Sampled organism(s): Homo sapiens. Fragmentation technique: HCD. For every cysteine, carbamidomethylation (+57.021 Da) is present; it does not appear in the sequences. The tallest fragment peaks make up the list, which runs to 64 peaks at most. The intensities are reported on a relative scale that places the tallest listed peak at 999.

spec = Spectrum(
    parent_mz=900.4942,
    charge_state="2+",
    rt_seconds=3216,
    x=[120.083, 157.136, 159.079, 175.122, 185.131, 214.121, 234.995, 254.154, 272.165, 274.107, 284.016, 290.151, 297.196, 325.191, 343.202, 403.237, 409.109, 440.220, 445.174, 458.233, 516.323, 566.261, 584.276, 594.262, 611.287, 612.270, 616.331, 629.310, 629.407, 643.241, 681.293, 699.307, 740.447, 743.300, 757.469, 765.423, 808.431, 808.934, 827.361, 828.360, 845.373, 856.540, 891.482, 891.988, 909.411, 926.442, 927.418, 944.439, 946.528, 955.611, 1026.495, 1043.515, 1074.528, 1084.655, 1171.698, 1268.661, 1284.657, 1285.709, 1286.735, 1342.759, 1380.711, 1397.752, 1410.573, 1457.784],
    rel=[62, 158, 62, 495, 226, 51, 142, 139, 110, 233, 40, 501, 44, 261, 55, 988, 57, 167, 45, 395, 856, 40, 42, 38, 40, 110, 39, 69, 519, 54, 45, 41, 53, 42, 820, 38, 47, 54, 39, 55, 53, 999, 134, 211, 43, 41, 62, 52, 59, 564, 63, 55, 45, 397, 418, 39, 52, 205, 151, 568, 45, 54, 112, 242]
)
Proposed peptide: LASAN(+0.98)GNSEVVKLLLDR 0.80 / LASANGN(+0.98)SEVVKLLLDR 0.20
Neutral mass: 1798.974 Da
Fragment assignments under the best match: a2 (157.136) | int AS (159.079) | y1 (175.122) | b2 (185.131) | b3-H2O (254.154) | b3 (272.165) | int SAN(+0.98) (274.107) | y2 (290.151) | b4-H2O (325.191) | b4 (343.202) | y3 (403.237) | b5-H2O (440.220) | b5 (458.233) | y4 (516.323) | b7-H2O (611.287) | b7-NH3 (612.270) | y5 (629.407) | b8-NH3 (699.307) | y15^2 (808.431) | y15^2 M+1 (808.934) | b9-H2O (827.361) | b9-NH3 (828.360) | b9 (845.373) | precursor-H2O^2 (891.482) | precursor-NH3^2 (891.988) | b10-H2O (926.442) | b10-NH3 (927.418) | b10 (944.439) | y8 (955.611) | b11-NH3 (1026.495) | b11 (1043.515) | y9 (1084.655) | y10 (1171.698) | b13 (1284.657) | y12 (1342.759) | b14-NH3 (1380.711) | b14 (1397.752) | y13 (1457.784)